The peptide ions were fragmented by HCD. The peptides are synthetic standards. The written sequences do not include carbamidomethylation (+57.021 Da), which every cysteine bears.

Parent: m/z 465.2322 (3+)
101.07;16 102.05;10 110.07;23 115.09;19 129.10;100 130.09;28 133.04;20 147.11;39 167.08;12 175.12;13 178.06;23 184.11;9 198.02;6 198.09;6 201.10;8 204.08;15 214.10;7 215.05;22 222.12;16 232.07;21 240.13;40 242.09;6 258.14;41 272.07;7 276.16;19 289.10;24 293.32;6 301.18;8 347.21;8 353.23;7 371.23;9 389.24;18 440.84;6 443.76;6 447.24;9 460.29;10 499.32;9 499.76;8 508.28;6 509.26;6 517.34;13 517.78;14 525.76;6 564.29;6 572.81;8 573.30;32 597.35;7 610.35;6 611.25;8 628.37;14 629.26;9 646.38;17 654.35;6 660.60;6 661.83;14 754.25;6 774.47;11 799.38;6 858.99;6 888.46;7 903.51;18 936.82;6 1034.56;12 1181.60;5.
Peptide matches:
- ACQMEKEKLEK | confident, 99%
Modifications: only the fixed ones | Calculated mass: 1392.6741 Da | Error: +0.5 ppm | Share of listed intensity explained: 56% | Backbone bonds with an ion: 10 of 10 | Observed mass: 1392.675 Da | Order taken from the database: none
Annotation: [(101.07, "Q immonium"), (102.05, "E immonium"), (129.10, "y1-H2O"), (130.09, "y1-NH3"), (133.04, "C(cam) immonium"), (147.11, "y1"), (204.08, "a2"), (232.07, "b2"), (258.14, "y2-H2O"), (276.16, "y2"), (371.23, "y3-H2O"), (389.24, "y3"), (499.32, "y4-H2O"), (509.26, "y8-NH3^2+"), (517.34, "y4"), (517.78, "y8^2+"), (572.81, "y9-H2O^2+"), (573.30, "y9-NH3^2+"), (628.37, "y5-H2O"), (646.38, "y5"), (661.83, "y10^2+"), (774.47, "y6"), (903.51, "y7"), (1034.56, "y8")]